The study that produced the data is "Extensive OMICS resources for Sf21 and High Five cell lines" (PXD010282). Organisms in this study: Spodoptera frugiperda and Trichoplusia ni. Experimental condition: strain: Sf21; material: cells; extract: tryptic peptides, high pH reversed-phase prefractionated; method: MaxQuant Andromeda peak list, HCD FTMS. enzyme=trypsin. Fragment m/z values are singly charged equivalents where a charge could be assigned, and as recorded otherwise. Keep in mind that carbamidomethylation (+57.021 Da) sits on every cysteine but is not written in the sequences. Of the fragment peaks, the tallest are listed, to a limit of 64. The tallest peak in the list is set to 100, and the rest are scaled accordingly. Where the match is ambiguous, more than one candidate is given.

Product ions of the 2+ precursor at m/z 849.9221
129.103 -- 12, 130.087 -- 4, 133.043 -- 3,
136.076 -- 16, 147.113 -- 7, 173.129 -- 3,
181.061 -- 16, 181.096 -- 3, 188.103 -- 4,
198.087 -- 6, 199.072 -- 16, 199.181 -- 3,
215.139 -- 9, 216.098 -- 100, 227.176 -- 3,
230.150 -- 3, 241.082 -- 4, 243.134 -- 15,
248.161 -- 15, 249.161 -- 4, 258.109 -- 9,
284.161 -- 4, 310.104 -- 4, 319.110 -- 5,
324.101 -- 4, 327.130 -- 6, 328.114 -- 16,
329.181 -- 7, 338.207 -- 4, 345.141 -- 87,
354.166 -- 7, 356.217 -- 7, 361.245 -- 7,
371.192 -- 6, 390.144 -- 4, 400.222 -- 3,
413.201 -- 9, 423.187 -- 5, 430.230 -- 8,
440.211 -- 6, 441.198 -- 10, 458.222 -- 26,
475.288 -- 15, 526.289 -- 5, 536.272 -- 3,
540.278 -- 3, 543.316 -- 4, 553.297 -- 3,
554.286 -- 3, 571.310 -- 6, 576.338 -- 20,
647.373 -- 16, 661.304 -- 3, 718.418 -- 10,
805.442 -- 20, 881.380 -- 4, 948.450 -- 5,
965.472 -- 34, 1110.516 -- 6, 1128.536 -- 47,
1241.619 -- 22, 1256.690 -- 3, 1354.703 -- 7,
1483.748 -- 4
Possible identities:
1. SQELLYCSAATNLTK: uncertain
2. SQELLYCSAATNITK: uncertain
Mass alone cannot separate the I and L versions.
Neutral mass: 1697.830 Da
Interpreted peaks (top candidate): 147.113 (y1), 248.161 (y2), 361.245 (y3), 475.288 (y4), 576.338 (y5), 647.373 (y6), 805.442 (y8), 965.472 (y9), 1128.536 (y10), 1241.619 (y11), 1354.703 (y12), 1483.748 (y13), 216.098 (b2), 345.141 (b3), 458.222 (b4), 571.310 (b5), 129.103 (y1-H2O), 130.087 (y1-NH3), 230.150 (y2-H2O), 948.450 (y9-NH3), 1110.516 (y10-H2O), 198.087 (b2-H2O), 199.072 (b2-NH3), 327.130 (b3-H2O), 328.114 (b3-NH3), 440.211 (b4-H2O), 441.198 (b4-NH3), 553.297 (b5-H2O), 554.286 (b5-NH3), 188.103 (a2), 430.230 (a4), 543.316 (a5), 199.181 (int. LL-CO), 215.139 (int. LT), 227.176 (int. LL), 243.134 (int. EL), 258.109 (int. QE), 319.110 (int. CSA), 324.101 (int. YC), 329.181 (int. TNL), 338.207 (int. ELL-H2O), 356.217 (int. ELL), 371.192 (int. QEL), 390.144 (int. CSAA), 400.222 (int. ATNL), 133.043 (Imm-C(cam)), 136.076 (Imm-Y)